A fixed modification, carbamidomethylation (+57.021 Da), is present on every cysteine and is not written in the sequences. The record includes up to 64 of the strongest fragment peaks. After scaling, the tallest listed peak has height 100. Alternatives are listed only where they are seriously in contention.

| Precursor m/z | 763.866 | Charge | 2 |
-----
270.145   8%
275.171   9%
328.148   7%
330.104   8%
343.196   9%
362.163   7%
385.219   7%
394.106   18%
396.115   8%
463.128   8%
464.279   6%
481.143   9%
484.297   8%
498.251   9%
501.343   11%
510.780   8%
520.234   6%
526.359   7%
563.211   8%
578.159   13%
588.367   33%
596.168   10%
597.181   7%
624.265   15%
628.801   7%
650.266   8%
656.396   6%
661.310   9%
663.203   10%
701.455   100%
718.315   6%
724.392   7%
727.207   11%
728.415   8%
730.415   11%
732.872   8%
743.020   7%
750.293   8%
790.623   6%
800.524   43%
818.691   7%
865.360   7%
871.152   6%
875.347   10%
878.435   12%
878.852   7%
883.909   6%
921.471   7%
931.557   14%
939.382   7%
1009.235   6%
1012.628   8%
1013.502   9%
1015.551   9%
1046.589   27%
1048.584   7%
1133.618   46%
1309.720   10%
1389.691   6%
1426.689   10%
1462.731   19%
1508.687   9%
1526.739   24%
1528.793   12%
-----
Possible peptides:
#1 MDM(ox)SN(deam)MVLSLIQK	low
#2 M(ox)DMSN(deam)MVLSLIQK	low
The site of the modification is ambiguous.
Observed mass: 1525.717 Da
Fragment assignments for the first candidate: y2 275.171, b3 394.106, b4-18 463.128, b4 481.143, y4 501.343, b5-18 578.159, y5 588.367, b5 596.168, y6 701.455, b6 727.207, y7 800.524, y8 931.557, y9 1046.589, y10 1133.618

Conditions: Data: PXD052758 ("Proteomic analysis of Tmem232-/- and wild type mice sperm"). Sampled organism(s): Mus musculus. Experimental condition: material: sperm from caudal epididymis; time: 8 weeks old; multiplexed genotypes: Tmem232 knockout and wild type. Digestion of the proteins employed trypsin. Note that the instrument was timsTOF Pro. These are deconvoluted peaks, so an ion of higher charge, the precursor included, can appear at its 1+ m/z.